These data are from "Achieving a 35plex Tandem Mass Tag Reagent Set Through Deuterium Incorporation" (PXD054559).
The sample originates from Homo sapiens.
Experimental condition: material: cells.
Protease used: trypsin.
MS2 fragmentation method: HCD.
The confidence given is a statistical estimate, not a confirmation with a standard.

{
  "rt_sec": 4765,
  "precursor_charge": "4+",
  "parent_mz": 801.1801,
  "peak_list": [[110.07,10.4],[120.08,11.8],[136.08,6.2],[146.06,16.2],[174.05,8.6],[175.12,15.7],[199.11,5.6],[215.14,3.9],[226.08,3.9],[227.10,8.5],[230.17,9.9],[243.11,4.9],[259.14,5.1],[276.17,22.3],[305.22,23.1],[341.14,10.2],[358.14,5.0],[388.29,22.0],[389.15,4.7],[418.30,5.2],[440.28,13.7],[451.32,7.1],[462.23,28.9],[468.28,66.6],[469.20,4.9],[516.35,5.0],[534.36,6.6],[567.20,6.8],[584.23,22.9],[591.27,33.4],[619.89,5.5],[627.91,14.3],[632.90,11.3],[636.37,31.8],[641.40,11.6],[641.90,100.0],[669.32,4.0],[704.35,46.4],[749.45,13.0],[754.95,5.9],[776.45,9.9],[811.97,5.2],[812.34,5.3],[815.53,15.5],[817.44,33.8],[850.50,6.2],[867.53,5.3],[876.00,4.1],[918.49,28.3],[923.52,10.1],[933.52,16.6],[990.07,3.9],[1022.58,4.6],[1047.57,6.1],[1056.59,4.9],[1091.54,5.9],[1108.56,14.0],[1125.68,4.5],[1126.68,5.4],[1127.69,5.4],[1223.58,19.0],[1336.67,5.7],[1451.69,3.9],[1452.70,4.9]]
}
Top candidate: (+304.21)-YPALTK(+304.21)PENQDIDW(+3.99)TLLEGETR
Confidence in the match: 0.90
Modified residues: a TMTpro tag on the N-terminus, a TMTpro tag on K6 and oxidation to kynurenine on W14
Chemical formula: C130[13C]14H227N31[15N]4O46
Explained intensity: 77%
Organism: Homo sapiens
Precursor neutral mass: 3200.691 Da
Annotation:
- b6++, 641.90
- b1, 468.28
- y6, 704.35
- y7, 817.44
- y5, 591.27
- b3, 636.37
- y4, 462.23
- y8, 918.49
- intact tag, 305.22
- PENQD internal, 584.23
- y2, 276.17
- y10, 1223.58
- b11++, 933.52
- y1, 175.12
- PALTK(+304.21) internal, 815.53
- y9, 1108.56
- a1, 440.28
- b4, 749.45
- b6-H2O++, 632.90
- PEN internal, 341.14
- PE internal, 227.10
- TK(+304.21) internal, 534.36
- b5, 850.50
- immonium Y, 136.08
- b13++, 1047.57
- y9-NH3, 1091.54
- b8++, 754.95
- y11, 1336.67
- PE-CO internal, 199.11
- b9++, 811.97
- y2-NH3, 259.14
- TK(+304.21)-H2O internal, 516.35
- NQD internal, 358.14
- PENQ internal, 469.20
- y12 iso1, 1452.70
- NQ internal, 243.11
- b10++, 876.00
- LT internal, 215.14
- y12, 1451.69
- b12++, 990.07